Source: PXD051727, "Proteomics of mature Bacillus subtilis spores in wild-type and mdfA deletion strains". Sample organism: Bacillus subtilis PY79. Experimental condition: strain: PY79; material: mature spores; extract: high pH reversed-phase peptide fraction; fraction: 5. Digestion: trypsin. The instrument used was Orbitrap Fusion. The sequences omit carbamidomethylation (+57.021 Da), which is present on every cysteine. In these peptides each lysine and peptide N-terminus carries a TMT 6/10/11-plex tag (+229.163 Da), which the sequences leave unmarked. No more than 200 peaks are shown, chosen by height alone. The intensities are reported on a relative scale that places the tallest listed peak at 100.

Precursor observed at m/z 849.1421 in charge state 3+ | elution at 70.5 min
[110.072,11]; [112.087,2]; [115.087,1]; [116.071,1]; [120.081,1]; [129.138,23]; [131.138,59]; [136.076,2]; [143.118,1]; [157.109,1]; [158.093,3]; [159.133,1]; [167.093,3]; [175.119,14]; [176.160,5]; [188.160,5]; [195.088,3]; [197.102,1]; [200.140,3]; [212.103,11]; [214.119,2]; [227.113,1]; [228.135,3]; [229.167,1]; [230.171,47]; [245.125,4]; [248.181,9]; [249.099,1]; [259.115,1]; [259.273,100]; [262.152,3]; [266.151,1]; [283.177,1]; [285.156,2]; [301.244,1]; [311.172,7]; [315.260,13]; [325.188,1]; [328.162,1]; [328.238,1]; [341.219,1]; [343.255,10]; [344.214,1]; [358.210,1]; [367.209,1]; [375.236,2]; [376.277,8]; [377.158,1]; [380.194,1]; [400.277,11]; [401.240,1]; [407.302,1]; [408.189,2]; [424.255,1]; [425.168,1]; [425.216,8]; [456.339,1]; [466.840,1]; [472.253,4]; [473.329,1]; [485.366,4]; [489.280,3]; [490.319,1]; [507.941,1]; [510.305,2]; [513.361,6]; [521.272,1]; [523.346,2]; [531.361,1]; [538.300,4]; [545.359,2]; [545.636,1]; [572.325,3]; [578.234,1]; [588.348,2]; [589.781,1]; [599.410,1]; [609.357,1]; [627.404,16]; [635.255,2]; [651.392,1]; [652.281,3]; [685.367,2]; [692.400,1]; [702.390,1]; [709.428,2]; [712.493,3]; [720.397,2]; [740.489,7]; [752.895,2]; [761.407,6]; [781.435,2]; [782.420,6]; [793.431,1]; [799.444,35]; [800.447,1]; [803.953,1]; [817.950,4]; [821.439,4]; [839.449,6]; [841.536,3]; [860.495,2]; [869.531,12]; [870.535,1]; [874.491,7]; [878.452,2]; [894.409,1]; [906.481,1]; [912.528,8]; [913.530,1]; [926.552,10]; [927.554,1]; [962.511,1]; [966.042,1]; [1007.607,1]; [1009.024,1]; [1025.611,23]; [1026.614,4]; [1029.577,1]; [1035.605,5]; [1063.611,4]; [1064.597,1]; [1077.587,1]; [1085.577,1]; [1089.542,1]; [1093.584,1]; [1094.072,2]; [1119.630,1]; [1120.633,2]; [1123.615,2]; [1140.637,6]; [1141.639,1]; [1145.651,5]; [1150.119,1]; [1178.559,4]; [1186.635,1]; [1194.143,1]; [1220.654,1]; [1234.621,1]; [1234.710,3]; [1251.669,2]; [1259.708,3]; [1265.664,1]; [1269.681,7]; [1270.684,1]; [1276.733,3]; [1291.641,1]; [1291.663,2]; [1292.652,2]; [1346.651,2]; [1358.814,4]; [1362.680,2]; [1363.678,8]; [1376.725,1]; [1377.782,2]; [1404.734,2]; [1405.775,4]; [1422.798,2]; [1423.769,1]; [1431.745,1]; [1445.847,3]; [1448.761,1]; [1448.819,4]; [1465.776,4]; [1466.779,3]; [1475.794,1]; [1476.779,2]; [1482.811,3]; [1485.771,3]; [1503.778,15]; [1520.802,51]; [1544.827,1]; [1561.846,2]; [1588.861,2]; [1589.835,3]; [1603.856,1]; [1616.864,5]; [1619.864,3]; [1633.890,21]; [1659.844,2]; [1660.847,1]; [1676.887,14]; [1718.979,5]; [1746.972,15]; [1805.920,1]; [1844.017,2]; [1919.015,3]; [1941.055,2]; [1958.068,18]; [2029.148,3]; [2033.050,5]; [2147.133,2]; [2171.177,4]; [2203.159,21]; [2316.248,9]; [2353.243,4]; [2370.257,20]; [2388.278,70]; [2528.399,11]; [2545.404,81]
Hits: {"IGINLEGHGREDIIPNVNISR": 0.99}
PTMs: only the fixed ones; Calculated monoisotopic mass: 2544.3975 Da; Mass error: +2.7 ppm; Backbone bonds with an ion: 20 of 20; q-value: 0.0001; Species: Bacillus subtilis; Order taken from the database: none
Labelled peaks: 175.119 (y1) | 262.152 (y2) | 375.236 (y3) | 489.280 (y4) | 588.348 (y5) | 702.390 (y6) | 799.444 (y7) | 912.528 (y8) | 1025.611 (y9) | 1140.637 (y10) | 1269.681 (y11) | 1482.811 (y13) | 1619.864 (y14) | 1676.887 (y15) | 1805.920 (y16) | 1919.015 (y17) | 2033.050 (y18) | 2203.159 (y20) | 343.255 (b1) | 400.277 (b2) | 513.361 (b3) | 627.404 (b4) | 740.489 (b5) | 869.531 (b6) | 926.552 (b7) | 1063.611 (b8) | 1120.633 (b9) | 1276.733 (b10) | 1405.775 (b11) | 1520.802 (b12) | 1633.890 (b13) | 1746.972 (b14) | 1844.017 (b15) | 1958.068 (b16) | 2171.177 (b18) | 157.109 (y1-18) | 158.093 (y1-17) | 245.125 (y2-17) | 358.210 (y3-17) | 472.253 (y4-17) | 685.367 (y6-17) | 781.435 (y7-18) | 782.420 (y7-17) | 1007.607 (y9-18) | 1123.615 (y10-17) | 1251.669 (y11-18) | 1465.776 (y13-17) | 1259.708 (b10-17) | 1503.778 (b12-17) | 1616.864 (b13-17) | 1941.055 (b16-17) | 1077.587 (b18-17^2) | 315.260 (a1) | 485.366 (a3) | 599.410 (a4) | 712.493 (a5) | 841.536 (a6) | 1377.782 (a11) | 1718.979 (a14) | 2545.404 (p) | 167.093 (GH-28 internal) | 195.088 (GH internal) | 200.140 (IN-28 internal) | 212.103 (PN internal) | 214.119 (NV internal) | 228.135 (IN internal) | 285.156 (GIN internal) | 311.172 (PNV internal) | 325.188 (IPN internal) | 328.162 (NVN internal) | 341.219 (INL internal) | 424.255 (IPNV internal) | 425.216 (PNVN internal) | 538.300 (PNVNI internal) | 110.072 (Imm-H) | 112.087 (Imm-R-17) | 230.171 (cleaved tag) | 129.138 (reporter) | 131.138 (reporter) | 800.447 (y7 isotope) | 870.535 (b6 isotope) | 913.530 (y8 isotope) | 927.554 (b7 isotope) | 1026.614 (y9 isotope) | 1141.639 (y10 isotope) | 1270.684 (y11 isotope) | 1466.779 (y13-17 isotope)